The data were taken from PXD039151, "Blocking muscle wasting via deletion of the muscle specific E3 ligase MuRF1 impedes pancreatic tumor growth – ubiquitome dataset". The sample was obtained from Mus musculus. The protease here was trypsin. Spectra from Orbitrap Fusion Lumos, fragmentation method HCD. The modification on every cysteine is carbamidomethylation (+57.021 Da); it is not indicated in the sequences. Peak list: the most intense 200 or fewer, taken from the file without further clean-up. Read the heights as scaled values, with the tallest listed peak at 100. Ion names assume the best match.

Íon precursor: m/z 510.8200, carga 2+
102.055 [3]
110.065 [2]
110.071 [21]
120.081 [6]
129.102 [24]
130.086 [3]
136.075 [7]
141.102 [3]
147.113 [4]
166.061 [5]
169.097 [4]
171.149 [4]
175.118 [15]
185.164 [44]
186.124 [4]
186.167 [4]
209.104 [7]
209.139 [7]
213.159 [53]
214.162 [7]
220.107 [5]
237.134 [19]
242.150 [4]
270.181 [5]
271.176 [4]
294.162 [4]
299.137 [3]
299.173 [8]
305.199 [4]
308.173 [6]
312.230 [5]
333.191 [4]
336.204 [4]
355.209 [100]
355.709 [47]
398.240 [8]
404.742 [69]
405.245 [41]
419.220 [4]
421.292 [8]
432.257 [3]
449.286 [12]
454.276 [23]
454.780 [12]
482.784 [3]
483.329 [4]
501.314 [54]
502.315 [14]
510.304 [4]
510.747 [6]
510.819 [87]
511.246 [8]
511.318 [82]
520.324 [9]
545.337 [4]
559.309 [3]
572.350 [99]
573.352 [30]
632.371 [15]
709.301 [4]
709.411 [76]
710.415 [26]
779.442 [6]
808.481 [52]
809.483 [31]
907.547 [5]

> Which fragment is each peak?
355.209 y7^2 | 572.350 y6 | 510.819 precursor^2 | 511.318 precursor^2 M+1 | 709.411 y7 | 404.742 y8^2 | 501.314 y5 | 213.159 b2 | 808.481 y8 | 355.709 y7^2 M+1 | 185.164 a2 | 405.245 y8^2 M+1 | 809.483 y8 M+1 | 573.352 y6 M+1 | 710.415 y7 M+1 | 454.276 y9^2 | 110.071 imm(H) | 237.134 internal-VH | 175.118 y1 | 502.315 y5 M+1 | 449.286 b4 | 454.780 y9^2 M+1 | 520.324 b5 | 421.292 a4 | 209.139 internal-VH-28 | 214.162 b2 M+1 | 209.104 internal-HA | 308.173 internal-VHA | 270.181 internal-GVI | 907.547 y9 | 312.230 b3 | 271.176 y2-17 | 336.204 internal-VVH | 186.167 a2 M+1

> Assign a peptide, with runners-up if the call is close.
IVVHAGGVIR
Est. probability: 99%
Next best: none found

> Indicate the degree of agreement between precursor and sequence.
Error +1.4 ppm vs. calculated m/z 510.8193.

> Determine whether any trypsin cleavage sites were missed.
There are none.

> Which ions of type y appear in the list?
y1, y5, y6, y7, y8 and y9.